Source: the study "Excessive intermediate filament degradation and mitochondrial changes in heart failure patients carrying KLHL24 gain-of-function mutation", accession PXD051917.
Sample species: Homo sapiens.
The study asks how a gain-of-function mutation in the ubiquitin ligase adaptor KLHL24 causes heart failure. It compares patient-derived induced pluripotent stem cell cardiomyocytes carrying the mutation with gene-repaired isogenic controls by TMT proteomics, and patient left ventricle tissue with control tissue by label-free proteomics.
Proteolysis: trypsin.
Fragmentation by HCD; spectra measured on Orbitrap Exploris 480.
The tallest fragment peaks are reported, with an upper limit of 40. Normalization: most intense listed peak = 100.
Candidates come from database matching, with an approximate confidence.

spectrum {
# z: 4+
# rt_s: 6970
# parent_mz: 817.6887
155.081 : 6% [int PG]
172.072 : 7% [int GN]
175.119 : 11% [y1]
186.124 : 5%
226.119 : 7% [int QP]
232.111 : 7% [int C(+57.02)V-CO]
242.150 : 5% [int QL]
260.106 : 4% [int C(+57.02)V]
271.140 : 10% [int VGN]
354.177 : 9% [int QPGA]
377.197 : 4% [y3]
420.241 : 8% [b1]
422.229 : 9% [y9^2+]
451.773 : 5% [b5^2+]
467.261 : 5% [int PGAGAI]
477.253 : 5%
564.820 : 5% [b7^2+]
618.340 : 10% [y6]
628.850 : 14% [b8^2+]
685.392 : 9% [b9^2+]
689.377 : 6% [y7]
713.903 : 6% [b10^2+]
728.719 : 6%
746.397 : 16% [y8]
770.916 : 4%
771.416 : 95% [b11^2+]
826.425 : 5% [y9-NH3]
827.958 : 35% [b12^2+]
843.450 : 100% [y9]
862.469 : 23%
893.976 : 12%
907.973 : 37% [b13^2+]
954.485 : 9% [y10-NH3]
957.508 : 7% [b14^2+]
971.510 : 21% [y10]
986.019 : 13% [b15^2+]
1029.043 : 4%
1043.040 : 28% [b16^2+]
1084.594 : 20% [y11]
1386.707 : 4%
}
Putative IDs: {"(+304.21)-DVNLRPEQLGDIC(+57.02)VGNVLQPGAGAIMAR": "near certain"}
PTMs: a TMTpro tag on the N-terminus and carbamidomethylation on C13
Calculated monoisotopic mass: 3266.7188 Da
Mass error: +2.1 ppm
Matched intensity: 90%
Bond coverage: 20 of 27
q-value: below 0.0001
Source protein: 3-ketoacyl-CoA thiolase, peroxisomal (ACAA1, P09110)
Protein positions: 75-102
Species: Homo sapiens
Residues whose order the peaks leave open: V2-R5, P6-E7, G23-I25, M26-A27